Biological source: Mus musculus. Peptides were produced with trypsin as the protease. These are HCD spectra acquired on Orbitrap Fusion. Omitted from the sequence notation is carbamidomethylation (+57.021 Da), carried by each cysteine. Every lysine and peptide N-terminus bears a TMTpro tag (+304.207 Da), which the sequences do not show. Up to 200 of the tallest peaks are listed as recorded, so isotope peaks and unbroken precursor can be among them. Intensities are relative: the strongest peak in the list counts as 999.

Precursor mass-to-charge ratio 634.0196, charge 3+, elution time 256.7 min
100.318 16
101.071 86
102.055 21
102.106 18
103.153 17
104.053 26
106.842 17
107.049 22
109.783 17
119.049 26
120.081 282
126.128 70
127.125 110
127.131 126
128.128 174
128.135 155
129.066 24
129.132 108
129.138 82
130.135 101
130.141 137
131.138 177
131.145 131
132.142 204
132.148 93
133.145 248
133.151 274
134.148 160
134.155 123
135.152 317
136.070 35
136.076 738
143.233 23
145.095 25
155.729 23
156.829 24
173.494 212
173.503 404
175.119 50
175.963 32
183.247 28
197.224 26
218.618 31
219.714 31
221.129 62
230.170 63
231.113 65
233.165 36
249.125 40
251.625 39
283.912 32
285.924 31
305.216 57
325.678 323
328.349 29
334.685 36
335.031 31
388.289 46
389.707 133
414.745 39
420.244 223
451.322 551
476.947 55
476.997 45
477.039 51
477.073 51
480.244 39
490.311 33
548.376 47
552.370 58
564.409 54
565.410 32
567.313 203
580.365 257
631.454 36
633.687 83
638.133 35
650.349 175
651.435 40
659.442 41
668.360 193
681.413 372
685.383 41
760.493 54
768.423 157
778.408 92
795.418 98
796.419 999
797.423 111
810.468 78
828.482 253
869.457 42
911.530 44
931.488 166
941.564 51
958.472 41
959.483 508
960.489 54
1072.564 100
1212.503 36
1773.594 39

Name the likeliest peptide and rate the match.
{"DFTQYIFTEK": "near certain, 99%"}

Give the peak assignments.
796.419 b4, 136.076 Imm-Y, 451.322 y1, 959.483 b5, 681.413 y3, 135.152 reporter ion, 120.081 Imm-F, 133.151 reporter ion, 580.365 y2, 828.482 y4, 133.145 reporter ion, 420.244 b1, 132.142 reporter ion, 567.313 b2, 668.360 b3, 131.138 reporter ion, 650.349 b3-H2O, 128.128 reporter ion, 931.488 a5, 134.148 reporter ion, 768.423 a4, 128.135 reporter ion, 130.141 reporter ion, 131.145 reporter ion, 127.131 reporter ion, 134.155 reporter ion, 797.423 b4 13C, 127.125 reporter ion, 129.132 reporter ion, 130.135 reporter ion, 1072.564 b6, 132.148 reporter ion, 778.408 b4-H2O, 101.071 Imm-Q, 129.138 reporter ion, 810.468 y4-H2O, 126.128 reporter ion, 231.113 internal FT-H2O, 221.129 internal FT-CO, 305.216 whole tag, 960.489 b5 13C, 941.564 y5, 249.125 internal FT, 414.745 y4++, 102.055 Imm-E

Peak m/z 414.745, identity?
What appears at m/z 414.745 is y4++, namely the last 4 residues (FTEK), charge 2+.

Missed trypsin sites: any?
None were missed.

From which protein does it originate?
H/ACA ribonucleoprotein complex non-core subunit NAF1 (Naf1, Q3UMQ8), residues 274 to 283.